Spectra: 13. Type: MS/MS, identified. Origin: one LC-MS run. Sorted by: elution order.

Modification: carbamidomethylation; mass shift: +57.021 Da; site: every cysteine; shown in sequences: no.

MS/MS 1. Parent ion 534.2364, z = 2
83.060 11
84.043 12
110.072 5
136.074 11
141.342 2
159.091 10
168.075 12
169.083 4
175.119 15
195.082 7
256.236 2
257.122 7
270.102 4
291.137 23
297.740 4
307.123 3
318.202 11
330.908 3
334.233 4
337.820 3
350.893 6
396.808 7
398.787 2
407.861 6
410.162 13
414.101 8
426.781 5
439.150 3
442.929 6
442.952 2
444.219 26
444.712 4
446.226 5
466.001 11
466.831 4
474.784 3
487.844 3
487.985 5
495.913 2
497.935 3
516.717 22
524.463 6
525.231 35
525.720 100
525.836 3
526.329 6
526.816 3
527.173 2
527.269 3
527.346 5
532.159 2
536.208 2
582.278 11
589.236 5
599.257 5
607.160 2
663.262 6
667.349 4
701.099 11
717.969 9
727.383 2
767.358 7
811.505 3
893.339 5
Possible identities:
1) QGDWHGPDR (90%)
Molecular formula: C45H62N16O15
Monoisotopic mass: 1066.4581 Da
Matched intensity: 43%
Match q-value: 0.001
Residues whose order the peaks leave open: Q1-D3, W4-H5, G6-D8
Annotation: 84.043 Q-NH3 immonium | 110.072 H immonium | 159.091 W immonium | 168.075 b2-H2O | 175.119 y1 | 444.219 y4 | 525.231 precursor-H2O(2+) | 525.720 precursor-NH3(2+) | 663.262 b6-H2O | 767.358 y6 | 893.339 b8

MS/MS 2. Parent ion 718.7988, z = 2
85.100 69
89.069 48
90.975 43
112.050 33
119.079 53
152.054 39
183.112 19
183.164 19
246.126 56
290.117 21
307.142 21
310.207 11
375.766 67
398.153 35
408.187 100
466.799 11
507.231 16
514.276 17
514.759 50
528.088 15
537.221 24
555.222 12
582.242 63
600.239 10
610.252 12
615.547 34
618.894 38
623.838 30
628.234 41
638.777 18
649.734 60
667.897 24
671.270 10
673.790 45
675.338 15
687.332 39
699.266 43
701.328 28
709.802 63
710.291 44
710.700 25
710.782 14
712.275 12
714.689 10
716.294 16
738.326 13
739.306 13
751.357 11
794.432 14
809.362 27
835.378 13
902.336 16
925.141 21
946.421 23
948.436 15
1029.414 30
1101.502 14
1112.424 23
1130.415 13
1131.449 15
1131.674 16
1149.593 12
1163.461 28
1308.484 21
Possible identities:
1) CIGCHACAVTCK (99%)
Molecular formula: C55H93N19O18S4
Monoisotopic mass: 1435.5829 Da
Matched intensity: 35%
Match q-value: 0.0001
Residues whose order the peaks leave open: G3-C4, C7-V9, C11-K12
Annotation: 246.126 a2 | 290.117 y2-NH3 | 307.142 y2 | 408.187 y3 | 582.242 y10(2+) | 600.239 a5 | 628.234 b5 | 638.777 y11(2+) | 671.270 a6 | 699.266 b6 | 709.802 precursor-H2O(2+) | 710.291 precursor-NH3(2+) | 738.326 y6 | 809.362 y7 | 946.421 y8 | 1029.414 b9 | 1112.424 b10-H2O | 1163.461 y10

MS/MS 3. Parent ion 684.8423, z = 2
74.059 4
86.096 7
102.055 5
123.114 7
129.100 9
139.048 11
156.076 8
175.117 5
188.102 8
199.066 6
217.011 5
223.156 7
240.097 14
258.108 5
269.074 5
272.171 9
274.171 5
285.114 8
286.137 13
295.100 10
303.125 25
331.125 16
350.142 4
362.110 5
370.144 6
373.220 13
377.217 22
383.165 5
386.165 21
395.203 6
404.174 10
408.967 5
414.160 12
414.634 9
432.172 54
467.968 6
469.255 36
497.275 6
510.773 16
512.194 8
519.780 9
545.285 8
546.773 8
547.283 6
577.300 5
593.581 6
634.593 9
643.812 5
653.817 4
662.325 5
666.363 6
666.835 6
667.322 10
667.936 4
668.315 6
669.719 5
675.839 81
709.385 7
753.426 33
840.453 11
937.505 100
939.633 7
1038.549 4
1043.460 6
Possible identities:
1) (+42.01)-SSNTPSPPSVTPR (99%)
Molecular formula: C57H93N17O22
Monoisotopic mass: 1367.6681 Da
Matched intensity: 62%
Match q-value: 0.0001
Residues whose order the peaks leave open: S1-N3, P7-V10
Annotation: 74.059 T immonium | 102.055 a1 | 175.117 y1 | 272.171 y2 | 286.137 internal-TPS | 303.125 a3 | 331.125 b3 | 373.220 y3 | 377.217 y7(2+) | 404.174 a4 | 414.160 b4-H2O | 432.172 b4 | 469.255 y9(2+) | 510.773 y10-H2O(2+) | 512.194 b5-NH3 | 519.780 y10(2+) | 675.839 precursor-H2O(2+) | 753.426 y7 | 840.453 y8 | 937.505 y9 | 1038.549 y10

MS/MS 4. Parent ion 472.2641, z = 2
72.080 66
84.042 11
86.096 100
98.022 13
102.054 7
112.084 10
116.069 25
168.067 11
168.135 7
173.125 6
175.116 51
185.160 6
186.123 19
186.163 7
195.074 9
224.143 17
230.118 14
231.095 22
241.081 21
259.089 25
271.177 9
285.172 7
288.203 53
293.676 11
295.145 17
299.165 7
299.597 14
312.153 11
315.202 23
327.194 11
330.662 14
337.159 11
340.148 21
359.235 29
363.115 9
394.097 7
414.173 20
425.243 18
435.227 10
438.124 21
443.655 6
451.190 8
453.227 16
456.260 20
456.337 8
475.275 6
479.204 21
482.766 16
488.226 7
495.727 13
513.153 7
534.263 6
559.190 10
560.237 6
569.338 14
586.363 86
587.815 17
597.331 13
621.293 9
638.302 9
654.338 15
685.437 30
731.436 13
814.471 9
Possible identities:
1) EEVLNALR (99%)
Molecular formula: C40H70N12O14
Monoisotopic mass: 942.5134 Da
Matched intensity: 53%
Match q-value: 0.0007
Residues whose order the peaks leave open: L4-N5
Annotation: 72.080 V immonium | 86.096 L/I immonium | 102.054 a1 | 112.084 R-NH3 immonium | 175.116 y1 | 231.095 a2 | 241.081 b2-H2O | 259.089 b2 | 271.177 y2-NH3 | 285.172 y5-NH3(2+) | 288.203 y2 | 340.148 b3-H2O | 359.235 y3 | 453.227 b4-H2O | 456.260 y4-NH3 | 569.338 y5-NH3 | 586.363 y5 | 638.302 b6-H2O | 685.437 y6 | 814.471 y7

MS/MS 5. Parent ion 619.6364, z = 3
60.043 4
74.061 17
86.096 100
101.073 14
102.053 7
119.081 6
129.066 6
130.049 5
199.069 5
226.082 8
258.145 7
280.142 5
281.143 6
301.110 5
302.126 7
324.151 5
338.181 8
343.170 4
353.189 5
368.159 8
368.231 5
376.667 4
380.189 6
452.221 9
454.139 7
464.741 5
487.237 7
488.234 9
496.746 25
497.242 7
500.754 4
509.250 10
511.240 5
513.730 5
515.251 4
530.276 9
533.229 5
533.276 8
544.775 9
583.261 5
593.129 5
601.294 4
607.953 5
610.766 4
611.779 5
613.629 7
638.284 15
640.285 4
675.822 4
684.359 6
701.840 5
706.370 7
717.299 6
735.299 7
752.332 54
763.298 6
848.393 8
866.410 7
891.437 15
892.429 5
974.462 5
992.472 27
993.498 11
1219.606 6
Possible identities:
1) AAHPQSLADTLNEGNYR (99%)
Molecular formula: C78H121N25O28
Monoisotopic mass: 1855.8813 Da
Matched intensity: 62%
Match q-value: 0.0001
Residues whose order the peaks leave open: A1-H3, P4-L7, A8-D9, Y16-R17
Annotation: 60.043 S immonium | 74.061 T immonium | 86.096 L/I immonium | 280.142 b3 | 338.181 y2 | 353.189 b7(2+) | 368.159 y6-NH3(2+) | 376.667 y6(2+) | 380.189 b8-NH3(2+) | 452.221 y3 | 487.237 b5-H2O | 488.234 b5-NH3 | 496.746 b10(2+) | 509.250 y4 | 544.775 b11-NH3(2+) | 601.294 b12-H2O(2+) | 613.629 precursor-H2O(3+) | 638.284 y5 | 735.299 y6-NH3 | 752.332 y6 | 848.393 y7-NH3 | 891.437 b9 | 974.462 b10-H2O | 992.472 b10 | 1219.606 b12

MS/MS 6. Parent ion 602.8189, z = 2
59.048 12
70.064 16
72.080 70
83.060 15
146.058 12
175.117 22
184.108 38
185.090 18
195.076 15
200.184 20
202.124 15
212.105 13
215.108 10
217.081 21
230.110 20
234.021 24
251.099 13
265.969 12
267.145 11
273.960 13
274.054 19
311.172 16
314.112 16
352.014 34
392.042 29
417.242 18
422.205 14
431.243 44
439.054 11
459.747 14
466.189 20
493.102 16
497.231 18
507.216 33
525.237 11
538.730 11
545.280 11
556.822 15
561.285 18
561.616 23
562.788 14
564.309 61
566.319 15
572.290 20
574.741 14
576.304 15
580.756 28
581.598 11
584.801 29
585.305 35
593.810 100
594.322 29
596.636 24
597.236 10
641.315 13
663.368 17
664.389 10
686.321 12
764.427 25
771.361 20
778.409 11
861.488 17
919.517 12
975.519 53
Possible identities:
1) QTGGPTVFELR (99%)
Molecular formula: C53H85N15O17
Monoisotopic mass: 1203.6248 Da
Matched intensity: 39%
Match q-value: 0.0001
Residues whose order the peaks leave open: Q1-T2, E9-L10
Annotation: 70.064 P immonium | 72.080 V immonium | 175.117 y1 | 212.105 b2-H2O | 230.110 b2 | 417.242 y3 | 431.243 y7(2+) | 459.747 y8(2+) | 525.237 b6-NH3 | 564.309 y4 | 593.810 precursor-H2O(2+) | 641.315 b7 | 663.368 y5 | 764.427 y6 | 771.361 b8-NH3 | 861.488 y7 | 975.519 y9

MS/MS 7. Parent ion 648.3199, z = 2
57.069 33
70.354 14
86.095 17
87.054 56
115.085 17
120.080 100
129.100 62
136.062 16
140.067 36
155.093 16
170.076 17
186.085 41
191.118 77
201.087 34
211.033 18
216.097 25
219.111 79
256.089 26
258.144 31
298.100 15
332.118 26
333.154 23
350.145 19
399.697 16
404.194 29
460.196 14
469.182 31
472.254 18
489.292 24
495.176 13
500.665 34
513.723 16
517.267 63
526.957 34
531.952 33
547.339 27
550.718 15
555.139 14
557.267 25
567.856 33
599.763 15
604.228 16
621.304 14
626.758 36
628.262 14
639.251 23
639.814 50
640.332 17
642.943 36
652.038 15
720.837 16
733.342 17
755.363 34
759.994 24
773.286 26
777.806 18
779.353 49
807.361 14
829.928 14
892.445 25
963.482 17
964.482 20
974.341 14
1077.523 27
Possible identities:
1) FANALESMGVEK (90%)
Molecular formula: C56H90N14O19S
Monoisotopic mass: 1294.6227 Da
Matched intensity: 38%
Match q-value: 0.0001
Residues whose order the peaks leave open: F1-A2, E6-S7, M8-K12
Annotation: 86.095 L/I immonium | 87.054 N immonium | 120.080 F immonium | 191.118 a2 | 219.111 b2 | 258.144 y2-H2O | 333.154 b3 | 404.194 b4 | 517.267 b5 | 639.814 precursor-NH3(2+) | 733.342 b7 | 779.353 y7 | 892.445 y8 | 963.482 y9 | 964.482 y9 iso1 | 1077.523 y10

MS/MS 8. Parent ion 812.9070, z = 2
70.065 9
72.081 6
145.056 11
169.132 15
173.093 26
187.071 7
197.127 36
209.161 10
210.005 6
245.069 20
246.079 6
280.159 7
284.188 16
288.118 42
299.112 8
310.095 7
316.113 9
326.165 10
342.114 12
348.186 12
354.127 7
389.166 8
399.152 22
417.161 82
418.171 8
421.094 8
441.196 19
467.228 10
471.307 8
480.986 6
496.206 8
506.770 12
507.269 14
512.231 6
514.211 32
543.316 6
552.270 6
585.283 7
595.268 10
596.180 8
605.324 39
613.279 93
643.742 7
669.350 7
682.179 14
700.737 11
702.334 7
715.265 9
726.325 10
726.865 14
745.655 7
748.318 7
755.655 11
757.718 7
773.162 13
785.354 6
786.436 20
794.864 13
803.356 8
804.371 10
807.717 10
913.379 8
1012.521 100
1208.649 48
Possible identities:
1) TADEPVPEPIDLSGGK (90%)
Molecular formula: C70H113N17O27
Monoisotopic mass: 1623.7992 Da
Matched intensity: 63%
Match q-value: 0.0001
Residues whose order the peaks leave open: T1-A2, P7-E8, P9-L12, S13-K16
Annotation: 70.065 P immonium | 72.081 V immonium | 169.132 internal-PV-CO | 173.093 b2 | 187.071 internal-AD | 197.127 internal-PV | 288.118 b3 | 316.113 internal-ADE | 348.186 y4 | 389.166 a4 | 399.152 b4-H2O | 417.161 b4 | 441.196 internal-DEPV | 496.206 b5-H2O | 506.770 y10(2+) | 507.269 y10(2+) iso1 | 514.211 b5 | 585.283 a6 | 595.268 b6-H2O | 613.279 b6 | 669.350 y13(2+) | 726.865 y14(2+) | 786.436 y8 | 1012.521 y10 | 1208.649 y12

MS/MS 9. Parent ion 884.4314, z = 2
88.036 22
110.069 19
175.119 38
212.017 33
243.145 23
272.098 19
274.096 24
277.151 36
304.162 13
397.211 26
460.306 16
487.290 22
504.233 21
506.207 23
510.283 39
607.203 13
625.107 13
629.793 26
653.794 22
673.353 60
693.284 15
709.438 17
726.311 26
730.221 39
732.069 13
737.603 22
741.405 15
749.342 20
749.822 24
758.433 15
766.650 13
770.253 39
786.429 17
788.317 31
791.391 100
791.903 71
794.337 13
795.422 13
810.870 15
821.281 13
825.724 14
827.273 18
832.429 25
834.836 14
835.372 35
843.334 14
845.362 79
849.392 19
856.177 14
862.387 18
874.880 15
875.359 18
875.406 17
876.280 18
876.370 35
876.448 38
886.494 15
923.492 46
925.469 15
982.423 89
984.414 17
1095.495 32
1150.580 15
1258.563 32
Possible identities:
1) GEPLLYLHPEDAEER (99%)
Molecular formula: C78H118N20O27
Monoisotopic mass: 1766.8475 Da
Matched intensity: 39%
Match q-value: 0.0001
Residues whose order the peaks leave open: G1-E2, P3-L4, P9-D11, A12-E13
Annotation: 110.069 H immonium | 175.119 y1 | 304.162 y2 | 397.211 b4 | 487.290 internal-PLLY | 504.233 y4 | 510.283 b5 | 629.793 y10(2+) | 673.353 b6 | 786.429 b7 | 791.391 y13(2+) | 845.362 y7 | 923.492 b8 | 982.423 y8 | 1095.495 y9 | 1258.563 y10

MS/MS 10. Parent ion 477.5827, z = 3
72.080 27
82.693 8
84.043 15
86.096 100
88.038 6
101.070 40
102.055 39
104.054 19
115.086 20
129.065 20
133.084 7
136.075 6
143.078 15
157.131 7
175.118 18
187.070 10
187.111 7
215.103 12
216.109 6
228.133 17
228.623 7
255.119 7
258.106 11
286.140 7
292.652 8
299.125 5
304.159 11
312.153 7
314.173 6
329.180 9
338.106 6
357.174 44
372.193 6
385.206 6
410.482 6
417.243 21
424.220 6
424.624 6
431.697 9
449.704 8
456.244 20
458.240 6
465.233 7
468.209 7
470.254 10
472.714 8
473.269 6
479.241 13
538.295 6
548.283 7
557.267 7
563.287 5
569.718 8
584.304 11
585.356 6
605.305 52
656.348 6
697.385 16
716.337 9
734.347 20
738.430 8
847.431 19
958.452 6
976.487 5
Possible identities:
1) AADVVQLEGMLER (99%)
Molecular formula: C60H103N17O21S
Monoisotopic mass: 1429.7235 Da
Matched intensity: 71%
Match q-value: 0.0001
Residues whose order the peaks leave open: A1-D3
Annotation: 72.080 V immonium | 84.043 E-H2O immonium | 86.096 L/I immonium | 88.038 D immonium | 101.070 Q immonium | 102.055 E immonium | 104.054 M immonium | 115.086 a2 | 175.118 y1 | 187.070 internal-AD | 215.103 internal-DV | 228.133 internal-VQ | 258.106 b3 | 286.140 internal-ADV | 304.159 y2 | 329.180 a4 | 357.174 b4 | 385.206 internal-ADVV | 417.243 y3 | 424.220 y7(2+) | 456.244 b5 | 479.241 y8-H2O(2+) | 548.283 y4 | 584.304 b6 | 605.305 y5 | 697.385 b7 | 716.337 y6-H2O | 734.347 y6 | 847.431 y7 | 958.452 y8-NH3

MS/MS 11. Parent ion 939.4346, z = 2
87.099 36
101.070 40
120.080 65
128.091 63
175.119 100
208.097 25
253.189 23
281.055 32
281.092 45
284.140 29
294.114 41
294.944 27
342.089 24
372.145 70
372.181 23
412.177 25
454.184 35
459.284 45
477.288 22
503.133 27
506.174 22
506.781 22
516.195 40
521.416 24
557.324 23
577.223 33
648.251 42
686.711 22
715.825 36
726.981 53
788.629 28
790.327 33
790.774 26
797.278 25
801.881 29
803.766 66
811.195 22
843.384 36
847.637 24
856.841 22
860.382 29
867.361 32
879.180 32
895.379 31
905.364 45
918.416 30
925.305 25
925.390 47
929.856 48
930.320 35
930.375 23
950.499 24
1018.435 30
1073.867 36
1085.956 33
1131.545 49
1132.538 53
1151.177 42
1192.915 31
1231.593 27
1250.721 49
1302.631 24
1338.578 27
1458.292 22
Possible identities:
1) FEDNAAVIIDEMEEPR (90%)
Molecular formula: C80H124N20O30S
Monoisotopic mass: 1876.8513 Da
Matched intensity: 22%
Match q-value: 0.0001
Residues whose order the peaks leave open: F1-A5, E11-P15
Annotation: 120.080 F immonium | 175.119 y1 | 577.223 b5 | 648.251 b6 | 790.327 y6 | 843.384 b8-NH3 | 905.364 y7 | 1018.435 y8 | 1131.545 y9 | 1132.538 y9 iso1

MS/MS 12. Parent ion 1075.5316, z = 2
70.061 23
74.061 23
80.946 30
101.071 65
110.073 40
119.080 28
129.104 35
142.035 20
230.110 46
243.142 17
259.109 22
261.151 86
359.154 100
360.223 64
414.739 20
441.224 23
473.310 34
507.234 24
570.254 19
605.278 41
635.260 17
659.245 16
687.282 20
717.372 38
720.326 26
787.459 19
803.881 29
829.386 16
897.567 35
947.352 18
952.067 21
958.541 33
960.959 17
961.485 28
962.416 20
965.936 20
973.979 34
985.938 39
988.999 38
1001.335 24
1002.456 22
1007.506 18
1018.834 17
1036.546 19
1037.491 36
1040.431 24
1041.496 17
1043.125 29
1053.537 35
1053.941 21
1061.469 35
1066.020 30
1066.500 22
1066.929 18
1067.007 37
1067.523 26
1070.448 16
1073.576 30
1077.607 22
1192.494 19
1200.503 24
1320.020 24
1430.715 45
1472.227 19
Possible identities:
1) TQEFVDELDDKLDEIVNK (99%)
Molecular formula: C93H148N22O36
Monoisotopic mass: 2149.0427 Da
Matched intensity: 41%
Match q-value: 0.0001
Residues whose order the peaks leave open: T1-Q2, F4-V5, E7-D9, K11-L12, D13-E14
Annotation: 74.061 a1 | 101.071 Q immonium | 230.110 b2 | 243.142 y2-H2O | 261.151 y2 | 359.154 b3 | 360.223 y3 | 473.310 y4 | 605.278 b5 | 717.372 y6 | 720.326 b6 | 958.541 y8 | 960.959 y16(2+) | 1002.456 b17(2+) | 1066.500 precursor-H2O(2+) | 1067.007 precursor-NH3(2+) | 1073.576 y9 | 1192.494 b10 | 1430.715 y12

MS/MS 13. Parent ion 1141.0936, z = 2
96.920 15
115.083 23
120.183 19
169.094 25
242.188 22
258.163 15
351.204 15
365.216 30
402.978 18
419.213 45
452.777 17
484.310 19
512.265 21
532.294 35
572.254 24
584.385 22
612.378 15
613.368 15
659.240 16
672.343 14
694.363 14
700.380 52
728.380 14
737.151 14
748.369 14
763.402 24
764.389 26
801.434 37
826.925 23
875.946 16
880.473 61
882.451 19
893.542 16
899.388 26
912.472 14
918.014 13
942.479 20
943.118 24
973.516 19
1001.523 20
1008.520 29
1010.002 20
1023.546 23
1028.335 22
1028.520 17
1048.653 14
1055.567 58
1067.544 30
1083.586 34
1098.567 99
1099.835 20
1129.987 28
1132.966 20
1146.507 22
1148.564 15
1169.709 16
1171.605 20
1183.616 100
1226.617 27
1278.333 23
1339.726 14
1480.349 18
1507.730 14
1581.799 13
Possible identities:
1) VDDELKELLGAPAETPALTVAE (90%)
Molecular formula: C100H165N23O37
Monoisotopic mass: 2280.1737 Da
Matched intensity: 39%
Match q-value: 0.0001
Residues whose order the peaks leave open: V1-L5, K6-L8, G10-A11, A13-E14, P16-A17, T19-E22
Annotation: 419.213 y4 | 484.310 internal-LKEL | 532.294 y5 | 572.254 b5 | 700.380 y7 | 801.434 y8 | 912.472 y9-H2O | 942.479 b8 | 973.516 b19-H2O(2+) | 1001.523 y10 | 1023.546 b20-NH3(2+) | 1055.567 b9 | 1098.567 y11 | 1183.616 b11 | 1226.617 y13 | 1339.726 y14 | 1581.799 b15

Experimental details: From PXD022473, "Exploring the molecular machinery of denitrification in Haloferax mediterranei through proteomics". Derived from Haloferax mediterranei ATCC 33500. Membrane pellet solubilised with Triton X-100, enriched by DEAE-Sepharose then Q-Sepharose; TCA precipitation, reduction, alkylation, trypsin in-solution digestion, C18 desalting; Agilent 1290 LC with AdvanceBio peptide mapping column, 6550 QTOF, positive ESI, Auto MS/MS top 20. Conditions of this sample: strain: R-4 (ATCC 33500); material: membrane fraction (detergent micelles); genotype: wild type; treatment: anaerobic with 50 mM nitrate (denitrifying); time: 6 days anaerobic incubation; medium: 20% salt water with 0.5% yeast extract; extract: Triton X-100 solubilised membrane proteins; method: reversed-phase peptide LC, positive ESI QTOF, Auto MS/MS. Peptides were produced with trypsin as the protease. Fragmentation: CID.